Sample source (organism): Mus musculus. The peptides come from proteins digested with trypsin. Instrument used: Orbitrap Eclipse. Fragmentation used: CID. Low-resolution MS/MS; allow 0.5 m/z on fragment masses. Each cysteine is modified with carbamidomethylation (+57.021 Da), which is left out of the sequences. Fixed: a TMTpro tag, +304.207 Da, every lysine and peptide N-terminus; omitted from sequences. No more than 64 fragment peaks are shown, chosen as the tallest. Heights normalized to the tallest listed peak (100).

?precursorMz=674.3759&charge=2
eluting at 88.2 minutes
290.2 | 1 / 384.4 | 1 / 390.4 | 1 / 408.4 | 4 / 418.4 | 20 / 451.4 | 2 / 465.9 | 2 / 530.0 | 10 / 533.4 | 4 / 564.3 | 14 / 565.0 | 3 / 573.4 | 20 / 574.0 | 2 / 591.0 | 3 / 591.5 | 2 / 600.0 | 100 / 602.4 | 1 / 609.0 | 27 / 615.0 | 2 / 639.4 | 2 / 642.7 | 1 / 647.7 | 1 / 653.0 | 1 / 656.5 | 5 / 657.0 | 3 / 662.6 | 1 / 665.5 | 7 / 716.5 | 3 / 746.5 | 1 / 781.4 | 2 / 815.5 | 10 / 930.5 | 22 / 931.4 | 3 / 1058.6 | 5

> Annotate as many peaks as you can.
533.4 = y(5), 930.5 = y(9), 716.5 = b(4), 815.5 = b(5) +V, 1058.6 = b(7) +DQ, 390.4 = a(1), 418.4 = b(1) or y(4), 665.5 = parent-H2O 2+, 931.4 = y(9) isotope

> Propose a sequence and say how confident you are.
LPSNVDQSAL 99%

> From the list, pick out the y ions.
y5 and y9.